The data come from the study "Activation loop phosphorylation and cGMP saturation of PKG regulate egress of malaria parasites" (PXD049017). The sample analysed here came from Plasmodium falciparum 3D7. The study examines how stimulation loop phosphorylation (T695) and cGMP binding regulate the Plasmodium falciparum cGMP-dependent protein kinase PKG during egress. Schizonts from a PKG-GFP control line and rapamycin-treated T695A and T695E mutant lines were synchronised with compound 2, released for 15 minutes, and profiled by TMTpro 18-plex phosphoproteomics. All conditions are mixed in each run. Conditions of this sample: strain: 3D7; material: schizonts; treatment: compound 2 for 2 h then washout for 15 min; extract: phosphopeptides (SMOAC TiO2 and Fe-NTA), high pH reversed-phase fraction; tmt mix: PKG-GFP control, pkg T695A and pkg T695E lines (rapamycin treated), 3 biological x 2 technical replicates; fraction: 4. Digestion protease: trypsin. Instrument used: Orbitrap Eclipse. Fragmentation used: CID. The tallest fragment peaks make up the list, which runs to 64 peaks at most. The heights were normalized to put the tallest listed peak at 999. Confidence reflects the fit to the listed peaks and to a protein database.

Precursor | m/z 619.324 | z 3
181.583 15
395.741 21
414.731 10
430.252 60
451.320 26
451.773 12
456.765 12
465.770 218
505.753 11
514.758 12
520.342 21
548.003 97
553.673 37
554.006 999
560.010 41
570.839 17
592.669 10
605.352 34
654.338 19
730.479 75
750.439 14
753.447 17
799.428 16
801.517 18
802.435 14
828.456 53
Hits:
#1 (tmtpro)-RESLS(ph)APIS(ph)K(tmtpro) | 90%
#2 (tmtpro)-RES(ph)LSAPIS(ph)K(tmtpro) | 10%
PTMs: a TMTpro tag on the N-terminus, phosphorylation on S5, phosphorylation on S9 and a TMTpro tag on K10; Chemical formula: C62[13C]14H134N16[15N]4O28P2; Theoretical neutral mass: 1854.9503 Da; Explained intensity: 30%; Bonds covered: 3 of 9; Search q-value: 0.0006; Taxon: Plasmodium falciparum; Residues whose order the peaks leave open: R1-L4, S5-A6, P7-S9
Peak annotations (best match): 451.320 (y1), 828.456 (y4), 414.731 (y4^2), 395.741 (b4^2), 514.758 (b6^2), 520.342 (y2-H3PO4), 730.479 (y4-H3PO4), 801.517 (y5-H3PO4), 430.252 (b5-H3PO4^2), 465.770 (b6-H3PO4^2), 505.753 (b6-H2O^2), 570.839 (b8-H3PO4^2), 654.338 (b9-H3PO4^2)